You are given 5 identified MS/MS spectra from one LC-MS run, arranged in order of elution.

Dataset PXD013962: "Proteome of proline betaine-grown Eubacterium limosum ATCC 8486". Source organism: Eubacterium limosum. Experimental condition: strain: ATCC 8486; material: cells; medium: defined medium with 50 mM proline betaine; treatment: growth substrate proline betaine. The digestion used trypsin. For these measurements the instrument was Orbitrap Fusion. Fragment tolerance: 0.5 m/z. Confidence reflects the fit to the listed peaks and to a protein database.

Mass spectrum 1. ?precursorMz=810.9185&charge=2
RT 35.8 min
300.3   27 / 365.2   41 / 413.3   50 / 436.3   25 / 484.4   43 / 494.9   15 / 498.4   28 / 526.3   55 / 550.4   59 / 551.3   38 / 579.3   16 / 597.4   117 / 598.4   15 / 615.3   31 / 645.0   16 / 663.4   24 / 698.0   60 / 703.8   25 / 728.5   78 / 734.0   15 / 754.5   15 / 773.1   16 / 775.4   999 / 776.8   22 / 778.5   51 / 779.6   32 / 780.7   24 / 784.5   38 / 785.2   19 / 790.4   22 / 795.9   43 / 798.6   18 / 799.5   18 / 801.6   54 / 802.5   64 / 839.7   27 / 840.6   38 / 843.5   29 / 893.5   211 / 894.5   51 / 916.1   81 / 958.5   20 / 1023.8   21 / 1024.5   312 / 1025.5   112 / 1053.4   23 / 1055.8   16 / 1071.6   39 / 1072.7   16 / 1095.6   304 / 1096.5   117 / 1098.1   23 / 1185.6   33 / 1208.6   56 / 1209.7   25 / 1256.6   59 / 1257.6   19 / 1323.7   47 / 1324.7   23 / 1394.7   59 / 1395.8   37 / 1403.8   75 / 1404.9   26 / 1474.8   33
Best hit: ILADLAMN[Deamidated]DINAFAK (99%)
Calculated monoisotopic mass: 1619.8229 Da | Precursor error: -0.3 ppm | Bond coverage: 13 of 14 | Source protein: Large ribosomal subunit protein bL20 (rplT, A0A0U2WUP4) | Taxon: Eubacterium limosum | Order not fixed by the main ion series: none
Marked peaks:
300.3   27 "unassigned" / 365.2   41 "y3" / 413.3   50 "b4" / 436.3   25 "y4" / 484.4   43 "unassigned" / 494.9   15 "unassigned" / 498.4   28 "a5" / 526.3   55 "b5" / 550.4   59 "y5" / 551.3   38 "unassigned" / 579.3   16 "unassigned" / 597.4   117 "b6" / 598.4   15 "b6 13C" / 615.3   31 "unassigned" / 645.0   16 "unassigned" / 663.4   24 "y6" / 698.0   60 "y13++" / 703.8   25 "unassigned" / 728.5   78 "b7" / 734.0   15 "unassigned" / 754.5   15 "unassigned" / 773.1   16 "unassigned" / 775.4   999 "unassigned" / 776.8   22 "unassigned" / 778.5   51 "y7" / 779.6   32 "y7 13C" / 780.7   24 "unassigned" / 784.5   38 "unassigned" / 785.2   19 "unassigned" / 790.4   22 "unassigned" / 795.9   43 "unassigned" / 798.6   18 "unassigned" / 799.5   18 "unassigned" / 801.6   54 "unassigned" / 802.5   64 "unassigned" / 839.7   27 "unassigned" / 840.6   38 "unassigned" / 843.5   29 "b8" / 893.5   211 "y8" / 894.5   51 "y8 13C" / 916.1   81 "unassigned" / 958.5   20 "b9" / 1023.8   21 "unassigned" / 1024.5   312 "y9" / 1025.5   112 "y9 13C" / 1053.4   23 "unassigned" / 1055.8   16 "unassigned" / 1071.6   39 "b10" / 1072.7   16 "b10 13C" / 1095.6   304 "y10" / 1096.5   117 "y10 13C" / 1098.1   23 "unassigned" / 1185.6   33 "b11" / 1208.6   56 "y11" / 1209.7   25 "y11 13C" / 1256.6   59 "b12" / 1257.6   19 "b12 13C" / 1323.7   47 "y12" / 1324.7   23 "y12 13C" / 1394.7   59 "y13" / 1395.8   37 "y13 13C" / 1403.8   75 "b13" / 1404.9   26 "b13 13C" / 1474.8   33 "b14"

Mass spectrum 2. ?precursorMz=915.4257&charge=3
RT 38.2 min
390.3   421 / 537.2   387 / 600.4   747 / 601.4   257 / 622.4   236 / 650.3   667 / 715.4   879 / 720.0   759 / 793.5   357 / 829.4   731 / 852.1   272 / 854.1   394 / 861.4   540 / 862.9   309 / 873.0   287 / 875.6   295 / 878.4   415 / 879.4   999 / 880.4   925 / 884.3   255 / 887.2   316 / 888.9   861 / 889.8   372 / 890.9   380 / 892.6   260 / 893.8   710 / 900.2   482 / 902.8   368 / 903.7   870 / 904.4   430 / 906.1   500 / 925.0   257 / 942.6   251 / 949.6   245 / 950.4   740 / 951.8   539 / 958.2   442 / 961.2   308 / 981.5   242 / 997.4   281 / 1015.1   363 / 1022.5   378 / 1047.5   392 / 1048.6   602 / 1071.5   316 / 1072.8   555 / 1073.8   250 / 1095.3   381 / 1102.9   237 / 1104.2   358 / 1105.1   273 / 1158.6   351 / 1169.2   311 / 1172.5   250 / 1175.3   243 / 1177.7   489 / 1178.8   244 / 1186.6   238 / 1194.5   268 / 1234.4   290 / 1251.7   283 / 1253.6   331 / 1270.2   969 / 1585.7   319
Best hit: FELFIN[Deamidated]GAEC[Carbamidomethyl]ANAFSELNDPIDQK at M+1 (90%)
Calculated monoisotopic mass: 2742.2483 Da | Bond coverage: 12 of 23 | Source protein: Lysine--tRNA ligase (lysS, A0AAC9QSX8) | Taxon: Eubacterium limosum | Order not fixed by the main ion series: F1-E2, L3-F4, N6-E9, C10-A11, N12-A13, P20-K24
Marked peaks:
390.3   421 "y3 or b3" / 537.2   387 "b4" / 600.4   747 "y5" / 601.4   257 "y5 13C" / 622.4   236 "a5" / 650.3   667 "b5" / 715.4   879 "y6" / 720.0   759 "b13++" / 793.5   357 "b14++" / 829.4   731 "y7" / 852.1   272 "unassigned" / 854.1   394 "unassigned" / 861.4   540 "y15++" / 862.9   309 "unassigned" / 873.0   287 "unassigned" / 875.6   295 "b8-H2O" / 878.4   415 "unassigned" / 879.4   999 "unassigned" / 880.4   925 "unassigned" / 884.3   255 "unassigned" / 887.2   316 "unassigned" / 888.9   861 "unassigned" / 889.8   372 "unassigned" / 890.9   380 "unassigned" / 892.6   260 "b16-H2O++" / 893.8   710 "unassigned" / 900.2   482 "unassigned" / 902.8   368 "unassigned" / 903.7   870 "unassigned" / 904.4   430 "unassigned" / 906.1   500 "unassigned" / 925.0   257 "unassigned" / 942.6   251 "y8" / 949.6   245 "unassigned" / 950.4   740 "unassigned" / 951.8   539 "unassigned" / 958.2   442 "b17++" / 961.2   308 "unassigned" / 981.5   242 "unassigned" / 997.4   281 "unassigned" / 1015.1   363 "b18++" / 1022.5   378 "b9" / 1047.5   392 "y19++" / 1048.6   602 "unassigned" / 1071.5   316 "y9" / 1072.8   555 "b19++" / 1073.8   250 "unassigned" / 1095.3   381 "unassigned" / 1102.9   237 "unassigned" / 1104.2   358 "y20++" / 1105.1   273 "unassigned" / 1158.6   351 "y10" / 1169.2   311 "unassigned" / 1172.5   250 "unassigned" / 1175.3   243 "unassigned" / 1177.7   489 "y21++ or b21++" / 1178.8   244 "unassigned" / 1186.6   238 "unassigned" / 1194.5   268 "unassigned" / 1234.4   290 "y22++" / 1251.7   283 "unassigned" / 1253.6   331 "b11" / 1270.2   969 "unassigned" / 1585.7   319 "b14"

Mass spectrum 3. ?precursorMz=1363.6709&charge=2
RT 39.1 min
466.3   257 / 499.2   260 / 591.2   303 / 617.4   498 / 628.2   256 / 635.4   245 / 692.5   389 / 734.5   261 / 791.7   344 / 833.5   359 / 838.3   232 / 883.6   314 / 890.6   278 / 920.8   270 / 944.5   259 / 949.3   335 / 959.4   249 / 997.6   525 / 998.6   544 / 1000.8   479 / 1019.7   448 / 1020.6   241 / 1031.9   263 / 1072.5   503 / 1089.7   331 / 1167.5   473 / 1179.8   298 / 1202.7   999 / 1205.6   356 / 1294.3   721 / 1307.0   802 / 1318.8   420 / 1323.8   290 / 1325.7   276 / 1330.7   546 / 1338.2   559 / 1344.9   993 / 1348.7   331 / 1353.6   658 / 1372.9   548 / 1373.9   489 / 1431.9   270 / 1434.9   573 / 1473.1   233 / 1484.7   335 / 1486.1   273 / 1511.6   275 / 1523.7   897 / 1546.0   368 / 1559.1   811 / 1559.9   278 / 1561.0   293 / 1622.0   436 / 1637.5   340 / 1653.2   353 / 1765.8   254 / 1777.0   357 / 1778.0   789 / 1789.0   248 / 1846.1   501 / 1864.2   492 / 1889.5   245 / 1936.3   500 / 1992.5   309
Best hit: KVMSEDTASSMWGILQQVVTSGTGGR at M+1 (90%)
Calculated monoisotopic mass: 2724.3211 Da | Bond coverage: 9 of 25 | Order not fixed by the main ion series: K1-A8, S10-M11, G13-I14, T20-R26
Marked peaks:
466.3   257 "unassigned" / 499.2   260 "unassigned" / 591.2   303 "unassigned" / 617.4   498 "unassigned" / 628.2   256 "unassigned" / 635.4   245 "y7" / 692.5   389 "unassigned" / 734.5   261 "y8" / 791.7   344 "unassigned" / 833.5   359 "y9" / 838.3   232 "unassigned" / 883.6   314 "unassigned" / 890.6   278 "unassigned" / 920.8   270 "unassigned" / 944.5   259 "y10-NH3" / 949.3   335 "b9" / 959.4   249 "unassigned" / 997.6   525 "unassigned" / 998.6   544 "unassigned" / 1000.8   479 "unassigned" / 1019.7   448 "unassigned" / 1020.6   241 "unassigned" / 1031.9   263 "unassigned" / 1072.5   503 "unassigned" / 1089.7   331 "y11" / 1167.5   473 "b11" / 1179.8   298 "unassigned" / 1202.7   999 "y12" / 1205.6   356 "unassigned" / 1294.3   721 "unassigned" / 1307.0   802 "unassigned" / 1318.8   420 "unassigned" / 1323.8   290 "unassigned" / 1325.7   276 "a12" / 1330.7   546 "unassigned" / 1338.2   559 "unassigned" / 1344.9   993 "unassigned" / 1348.7   331 "unassigned" / 1353.6   658 "b12" / 1372.9   548 "y14" / 1373.9   489 "y14 13C" / 1431.9   270 "unassigned" / 1434.9   573 "unassigned" / 1473.1   233 "unassigned" / 1484.7   335 "unassigned" / 1486.1   273 "unassigned" / 1511.6   275 "unassigned" / 1523.7   897 "b14" / 1546.0   368 "unassigned" / 1559.1   811 "y15" / 1559.9   278 "y15 13C" / 1561.0   293 "unassigned" / 1622.0   436 "unassigned" / 1637.5   340 "unassigned" / 1653.2   353 "unassigned" / 1765.8   254 "unassigned" / 1777.0   357 "y17" / 1778.0   789 "unassigned" / 1789.0   248 "unassigned" / 1846.1   501 "unassigned" / 1864.2   492 "y18" / 1889.5   245 "unassigned" / 1936.3   500 "unassigned" / 1992.5   309 "unassigned"

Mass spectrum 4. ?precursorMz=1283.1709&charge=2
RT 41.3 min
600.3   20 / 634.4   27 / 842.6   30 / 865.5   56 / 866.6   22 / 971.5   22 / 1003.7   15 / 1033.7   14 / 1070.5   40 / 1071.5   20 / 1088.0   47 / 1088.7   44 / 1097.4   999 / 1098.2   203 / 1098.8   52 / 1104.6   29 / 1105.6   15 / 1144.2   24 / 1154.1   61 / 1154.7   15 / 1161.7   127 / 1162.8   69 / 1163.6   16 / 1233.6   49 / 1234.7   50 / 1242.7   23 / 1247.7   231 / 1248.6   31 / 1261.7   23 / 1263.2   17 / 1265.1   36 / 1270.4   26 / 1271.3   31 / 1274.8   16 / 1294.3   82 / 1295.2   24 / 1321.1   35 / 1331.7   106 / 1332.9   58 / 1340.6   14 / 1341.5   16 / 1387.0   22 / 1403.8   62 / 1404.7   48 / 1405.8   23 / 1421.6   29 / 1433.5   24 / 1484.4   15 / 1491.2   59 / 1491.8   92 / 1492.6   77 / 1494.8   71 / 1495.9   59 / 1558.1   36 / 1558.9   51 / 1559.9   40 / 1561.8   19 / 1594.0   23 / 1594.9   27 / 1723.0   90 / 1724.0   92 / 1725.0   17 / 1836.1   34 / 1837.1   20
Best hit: EEIPPYIEVYGLGTNALATAAMLK at M+1 (99%)
Calculated monoisotopic mass: 2563.3244 Da | Bond coverage: 10 of 23 | Source protein: DUF3842 family protein (B2M23_08425, A0AAC9QTZ4) | Taxon: Eubacterium limosum | Order not fixed by the main ion series: E1-I3, P4-Y6, G11-L12, N15-A18, T19-K24
Marked peaks:
600.3   20 "unassigned" / 634.4   27 "y6" / 842.6   30 "b7" / 865.5   56 "unassigned" / 866.6   22 "unassigned" / 971.5   22 "b8" / 1003.7   15 "unassigned" / 1033.7   14 "unassigned" / 1070.5   40 "b9" / 1071.5   20 "b9 13C" / 1088.0   47 "unassigned" / 1088.7   44 "unassigned" / 1097.4   999 "y21++" / 1098.2   203 "unassigned" / 1098.8   52 "unassigned" / 1104.6   29 "y11" / 1105.6   15 "y11 13C" / 1144.2   24 "unassigned" / 1154.1   61 "unassigned" / 1154.7   15 "unassigned" / 1161.7   127 "y12" / 1162.8   69 "y12 13C" / 1163.6   16 "unassigned" / 1233.6   49 "b10" / 1234.7   50 "unassigned" / 1242.7   23 "unassigned" / 1247.7   231 "unassigned" / 1248.6   31 "unassigned" / 1261.7   23 "unassigned" / 1263.2   17 "unassigned" / 1265.1   36 "unassigned" / 1270.4   26 "unassigned" / 1271.3   31 "unassigned" / 1274.8   16 "unassigned" / 1294.3   82 "unassigned" / 1295.2   24 "unassigned" / 1321.1   35 "unassigned" / 1331.7   106 "y14" / 1332.9   58 "y14 13C" / 1340.6   14 "unassigned" / 1341.5   16 "unassigned" / 1387.0   22 "unassigned" / 1403.8   62 "b12" / 1404.7   48 "b12 13C" / 1405.8   23 "unassigned" / 1421.6   29 "unassigned" / 1433.5   24 "unassigned" / 1484.4   15 "unassigned" / 1491.2   59 "unassigned" / 1491.8   92 "unassigned" / 1492.6   77 "unassigned" / 1494.8   71 "y15" / 1495.9   59 "y15 13C" / 1558.1   36 "unassigned" / 1558.9   51 "unassigned" / 1559.9   40 "unassigned" / 1561.8   19 "b14" / 1594.0   23 "y16" / 1594.9   27 "y16 13C" / 1723.0   90 "y17" / 1724.0   92 "y17 13C" / 1725.0   17 "unassigned" / 1836.1   34 "y18" / 1837.1   20 "y18 13C"

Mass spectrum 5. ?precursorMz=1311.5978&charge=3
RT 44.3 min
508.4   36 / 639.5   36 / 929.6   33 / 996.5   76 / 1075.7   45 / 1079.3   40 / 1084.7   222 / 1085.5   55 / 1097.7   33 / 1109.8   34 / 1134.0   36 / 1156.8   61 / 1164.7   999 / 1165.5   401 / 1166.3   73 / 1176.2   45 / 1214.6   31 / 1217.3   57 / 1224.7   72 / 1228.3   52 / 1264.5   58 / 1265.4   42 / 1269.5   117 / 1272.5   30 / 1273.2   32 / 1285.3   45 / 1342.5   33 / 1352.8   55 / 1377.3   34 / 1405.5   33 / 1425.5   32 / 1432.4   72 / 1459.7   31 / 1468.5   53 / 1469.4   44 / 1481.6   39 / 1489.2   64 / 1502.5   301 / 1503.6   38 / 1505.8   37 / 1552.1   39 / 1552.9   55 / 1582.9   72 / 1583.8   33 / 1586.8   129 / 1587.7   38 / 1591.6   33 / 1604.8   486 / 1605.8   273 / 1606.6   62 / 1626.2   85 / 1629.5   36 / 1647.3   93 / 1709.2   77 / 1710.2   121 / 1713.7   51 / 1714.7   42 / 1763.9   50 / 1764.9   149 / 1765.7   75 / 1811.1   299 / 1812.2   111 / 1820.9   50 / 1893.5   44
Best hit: TQPSTPAFVGESDSTVC[Carbamidomethyl]PDELMTEQDIEEVMTIFK at M+1 (90%)
Calculated monoisotopic mass: 3930.7737 Da | Bond coverage: 12 of 34 | Source protein: Pyrroline-5-carboxylate reductase (proC, A0AAC9QVC7) | Taxon: Eubacterium limosum | Order not fixed by the main ion series: T1-V9, G10-T15, P18-M22, D26-I27, E28-V30, T32-F34
Marked peaks:
508.4   36 "y4" / 639.5   36 "y5" / 929.6   33 "b9" / 996.5   76 "y8" / 1075.7   45 "unassigned" / 1079.3   40 "unassigned" / 1084.7   222 "y18++" / 1085.5   55 "unassigned" / 1097.7   33 "b11-H2O" / 1109.8   34 "unassigned" / 1134.0   36 "unassigned" / 1156.8   61 "unassigned" / 1164.7   999 "y19++" / 1165.5   401 "unassigned" / 1166.3   73 "unassigned" / 1176.2   45 "unassigned" / 1214.6   31 "unassigned" / 1217.3   57 "unassigned" / 1224.7   72 "y10" / 1228.3   52 "unassigned" / 1264.5   58 "unassigned" / 1265.4   42 "unassigned" / 1269.5   117 "unassigned" / 1272.5   30 "unassigned" / 1273.2   32 "unassigned" / 1285.3   45 "unassigned" / 1342.5   33 "unassigned" / 1352.8   55 "y11" / 1377.3   34 "unassigned" / 1405.5   33 "unassigned" / 1425.5   32 "unassigned" / 1432.4   72 "unassigned" / 1459.7   31 "b27-H2O++" / 1468.5   53 "unassigned" / 1469.4   44 "unassigned" / 1481.6   39 "y12" / 1489.2   64 "unassigned" / 1502.5   301 "y26++" / 1503.6   38 "unassigned" / 1505.8   37 "b15" / 1552.1   39 "unassigned" / 1552.9   55 "unassigned" / 1582.9   72 "y13" / 1583.8   33 "y13 13C" / 1586.8   129 "b16-H2O" / 1587.7   38 "unassigned" / 1591.6   33 "unassigned" / 1604.8   486 "b16" / 1605.8   273 "b16 13C" / 1606.6   62 "unassigned" / 1626.2   85 "unassigned" / 1629.5   36 "unassigned" / 1647.3   93 "b30++" / 1709.2   77 "unassigned" / 1710.2   121 "unassigned" / 1713.7   51 "unassigned" / 1714.7   42 "unassigned" / 1763.9   50 "unassigned" / 1764.9   149 "b17" / 1765.7   75 "b17 13C" / 1811.1   299 "b33-H2O++" / 1812.2   111 "unassigned" / 1820.9   50 "unassigned" / 1893.5   44 "b34++"